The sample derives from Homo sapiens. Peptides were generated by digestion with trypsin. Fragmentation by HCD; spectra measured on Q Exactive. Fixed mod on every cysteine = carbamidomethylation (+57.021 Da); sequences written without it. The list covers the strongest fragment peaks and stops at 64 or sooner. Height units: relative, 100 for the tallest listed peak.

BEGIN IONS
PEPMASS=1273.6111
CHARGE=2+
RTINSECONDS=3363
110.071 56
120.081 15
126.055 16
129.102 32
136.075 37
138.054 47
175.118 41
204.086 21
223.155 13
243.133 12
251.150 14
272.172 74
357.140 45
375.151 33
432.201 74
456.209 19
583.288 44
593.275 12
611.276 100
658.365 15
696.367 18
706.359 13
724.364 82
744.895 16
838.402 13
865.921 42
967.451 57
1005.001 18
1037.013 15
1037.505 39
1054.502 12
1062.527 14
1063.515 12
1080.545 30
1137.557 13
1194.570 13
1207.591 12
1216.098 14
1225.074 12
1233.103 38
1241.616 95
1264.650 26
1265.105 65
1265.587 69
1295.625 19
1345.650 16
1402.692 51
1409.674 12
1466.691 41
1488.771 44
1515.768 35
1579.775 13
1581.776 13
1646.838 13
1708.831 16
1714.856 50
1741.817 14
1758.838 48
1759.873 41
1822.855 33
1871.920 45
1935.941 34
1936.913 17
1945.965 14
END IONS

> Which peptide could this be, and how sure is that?
DTGTVHLNELGNTQNFM(ox)LLCPR
Probability: 99%

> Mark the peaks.
b6 at 611.28 | p-CH4SO++ at 1241.62 | b7 at 724.36 | y2 at 272.17 | y3 at 432.20 | p-NH3++ at 1265.11 | b9 at 967.45 | imm H at 110.07 | y12-CH4SO at 1402.69 | b4-H2O at 357.14 | a6 at 583.29 | y12 at 1466.69 | y1 at 175.12 | y13-CH4SO at 1515.77 | y16 at 1935.94 | y15 at 1822.86 | b4 at 375.15 | b10 at 1080.55 | y10 at 1295.63 | b5-H2O at 456.21 | y17-CH4SO++ at 1005.00 | a7 at 696.37 | y14 at 1708.83 | y5 at 658.37 | imm F at 120.08 | y17++ at 1037.01 | int(HL) at 251.15 | b16 at 1741.82 | b10-H2O at 1062.53 | y21++ at 1216.10 | b7-H2O at 706.36 | y13 at 1579.78 | y9 at 1194.57 | b8 at 838.40 | int(HL-CO) at 223.16 | b11 at 1137.56 | y21-NH3++ at 1207.59 | y11 at 1409.67 | int(EL) at 243.13 | b6-H2O at 593.28 | b10-NH3 at 1063.52

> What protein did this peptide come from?
Pre-rRNA-processing protein TSR1 homolog (TSR1, Q2NL82), residues 107 to 128.

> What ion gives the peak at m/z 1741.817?
m/z 1741.817 is b16: the first 16 residues (DTGTVHLNELGNTQNF), charge 1+.

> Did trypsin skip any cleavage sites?
Missed sites: 0.

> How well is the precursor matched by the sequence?
Theoretical m/z = 1273.6099, thus error = +0.9 ppm.